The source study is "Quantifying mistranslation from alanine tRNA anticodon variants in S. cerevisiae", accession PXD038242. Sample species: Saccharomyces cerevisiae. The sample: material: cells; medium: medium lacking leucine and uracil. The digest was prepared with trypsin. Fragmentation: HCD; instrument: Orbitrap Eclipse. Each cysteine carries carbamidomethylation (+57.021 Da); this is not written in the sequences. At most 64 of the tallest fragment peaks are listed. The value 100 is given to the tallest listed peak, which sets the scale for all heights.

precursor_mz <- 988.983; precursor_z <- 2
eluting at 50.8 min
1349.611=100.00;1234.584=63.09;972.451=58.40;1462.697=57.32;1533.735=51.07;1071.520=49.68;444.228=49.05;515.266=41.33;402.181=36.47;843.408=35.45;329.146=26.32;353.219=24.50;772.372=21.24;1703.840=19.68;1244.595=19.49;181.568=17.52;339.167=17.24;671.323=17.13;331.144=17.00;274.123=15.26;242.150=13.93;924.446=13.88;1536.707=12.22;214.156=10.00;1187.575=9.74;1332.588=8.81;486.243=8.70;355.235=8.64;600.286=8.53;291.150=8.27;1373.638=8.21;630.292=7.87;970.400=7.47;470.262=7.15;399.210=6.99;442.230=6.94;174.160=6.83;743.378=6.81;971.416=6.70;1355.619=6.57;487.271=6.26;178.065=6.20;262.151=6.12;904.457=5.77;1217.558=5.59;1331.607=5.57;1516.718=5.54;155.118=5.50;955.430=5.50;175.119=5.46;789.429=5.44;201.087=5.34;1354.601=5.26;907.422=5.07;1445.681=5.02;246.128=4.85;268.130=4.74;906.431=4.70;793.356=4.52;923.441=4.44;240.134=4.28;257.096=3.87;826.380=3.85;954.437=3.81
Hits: {"ICK(+42.01)AIDYVEATANSHSR": 0.99}
PTMs: acetylation on K3
Elemental formula: C83H133N25O29S
Theoretical neutral mass: 1975.9422 Da
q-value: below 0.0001
Protein match: ATP-dependent 6-phosphofructokinase subunit beta (PFK2, P16862)
Observed mass: 1975.951 Da
Residues the ladder does not order: I1-C2
Assignments: {"y1 +R": 175.119, "y2 +S": 262.151, "y3 +H": 399.210, "y4 +S": 486.243, "y5 +N": 600.286, "y6 +A": 671.323, "y7 +T": 772.372, "y8 +A": 843.408, "y9 +E": 972.451, "y10 +V": 1071.520, "y11 +Y": 1234.584, "y12 +D": 1349.611, "y13 +I": 1462.697, "y14 +A": 1533.735, "y15 +K(+42.01)": 1703.840, "b2 +IC": 274.123, "b3 +K(+42.01)": 444.228, "b4 +A": 515.266, "b6 +ID": 743.378, "y8-NH3": 826.380, "y9-H2O": 954.437, "y9-NH3": 955.430, "y11-NH3": 1217.558, "y12-H2O": 1331.607, "y12-NH3": 1332.588, "y13-NH3": 1445.681, "y14-NH3": 1516.718, "y16-H2O++": 923.441, "b10-H2O": 1187.575, "a2": 246.128, "a4": 487.271, "internal-EA": 201.087, "internal-K(+42.01)A-CO": 214.156, "internal-K(+42.01)A": 242.150, "internal-CK(+42.01)": 331.144, "internal-K(+42.01)AI": 355.235, "internal-CK(+42.01)A": 402.181, "internal-K(+42.01)AID": 470.262}